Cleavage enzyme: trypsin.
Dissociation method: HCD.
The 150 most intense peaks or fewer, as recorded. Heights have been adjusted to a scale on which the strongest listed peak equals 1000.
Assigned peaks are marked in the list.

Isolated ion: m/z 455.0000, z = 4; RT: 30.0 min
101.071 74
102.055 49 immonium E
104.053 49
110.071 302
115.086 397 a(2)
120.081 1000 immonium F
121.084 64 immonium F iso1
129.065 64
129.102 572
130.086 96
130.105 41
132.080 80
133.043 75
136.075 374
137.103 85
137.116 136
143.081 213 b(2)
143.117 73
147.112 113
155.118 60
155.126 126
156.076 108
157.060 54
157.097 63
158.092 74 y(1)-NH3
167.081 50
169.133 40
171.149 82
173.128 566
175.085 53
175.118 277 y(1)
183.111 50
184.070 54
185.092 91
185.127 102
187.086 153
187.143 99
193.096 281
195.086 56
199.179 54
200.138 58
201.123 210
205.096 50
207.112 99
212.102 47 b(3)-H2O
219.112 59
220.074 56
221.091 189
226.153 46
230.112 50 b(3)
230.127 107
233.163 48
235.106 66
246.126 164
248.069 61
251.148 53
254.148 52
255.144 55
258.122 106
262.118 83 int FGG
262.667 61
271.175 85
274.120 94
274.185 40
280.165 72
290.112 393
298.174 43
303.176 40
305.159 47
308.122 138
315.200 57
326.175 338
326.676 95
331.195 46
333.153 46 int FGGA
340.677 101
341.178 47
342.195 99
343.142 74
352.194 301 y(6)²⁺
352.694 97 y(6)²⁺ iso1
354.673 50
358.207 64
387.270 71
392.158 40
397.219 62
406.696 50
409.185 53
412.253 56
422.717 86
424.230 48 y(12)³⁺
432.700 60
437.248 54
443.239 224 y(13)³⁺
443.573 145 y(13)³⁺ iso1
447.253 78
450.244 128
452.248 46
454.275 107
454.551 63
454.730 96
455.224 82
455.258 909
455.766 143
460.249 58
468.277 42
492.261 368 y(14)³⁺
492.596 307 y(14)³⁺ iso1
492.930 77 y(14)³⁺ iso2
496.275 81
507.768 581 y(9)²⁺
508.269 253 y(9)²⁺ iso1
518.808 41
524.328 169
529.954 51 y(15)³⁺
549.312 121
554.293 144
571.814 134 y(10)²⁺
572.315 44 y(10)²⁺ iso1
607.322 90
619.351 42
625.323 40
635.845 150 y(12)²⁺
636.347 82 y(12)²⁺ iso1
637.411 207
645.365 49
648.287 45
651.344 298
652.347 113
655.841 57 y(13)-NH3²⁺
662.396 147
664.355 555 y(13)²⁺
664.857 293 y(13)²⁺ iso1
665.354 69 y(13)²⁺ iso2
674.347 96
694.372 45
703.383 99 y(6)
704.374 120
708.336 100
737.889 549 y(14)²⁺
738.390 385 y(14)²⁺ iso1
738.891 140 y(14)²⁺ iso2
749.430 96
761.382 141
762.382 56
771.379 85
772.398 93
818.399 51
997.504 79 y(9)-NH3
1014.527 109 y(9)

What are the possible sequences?
AASIFGGAKPVDTAARER
Certainty: probable, 90%
Alternatives: -

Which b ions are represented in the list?
b2 and b3.

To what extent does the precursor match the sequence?
m/z calculated: 454.9971. Resulting error: +6.5 ppm.

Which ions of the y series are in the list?
y1, y6, y9, y10, y12, y13, y14 and y15.

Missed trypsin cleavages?
The count is 1, after R16.